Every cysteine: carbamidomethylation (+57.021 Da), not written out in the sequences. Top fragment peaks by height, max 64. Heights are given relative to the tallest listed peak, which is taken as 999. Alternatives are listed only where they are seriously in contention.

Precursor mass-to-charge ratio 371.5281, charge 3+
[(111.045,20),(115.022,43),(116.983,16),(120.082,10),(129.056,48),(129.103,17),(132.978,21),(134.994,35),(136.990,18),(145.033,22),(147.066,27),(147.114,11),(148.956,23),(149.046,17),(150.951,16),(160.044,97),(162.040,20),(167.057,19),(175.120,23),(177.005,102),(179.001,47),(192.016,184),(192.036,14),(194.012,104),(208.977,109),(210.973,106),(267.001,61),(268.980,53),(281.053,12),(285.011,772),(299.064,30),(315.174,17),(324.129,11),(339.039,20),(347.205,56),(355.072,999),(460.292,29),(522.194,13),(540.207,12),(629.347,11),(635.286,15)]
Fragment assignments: 175.120 [y_1] | 324.129 [b_3] | 347.205 [y_3] | 460.292 [y_4] | 522.194 [b_5-H2O] | 540.207 [b_5] | 635.286 [b_6-H2O]
Best match: DAHQ[Deamidated]SLLATR (65%)

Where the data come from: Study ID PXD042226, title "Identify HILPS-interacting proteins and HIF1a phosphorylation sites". Biological source: Homo sapiens. Cleavage enzyme: trypsin. How were the spectra acquired? On Q Exactive, using HCD.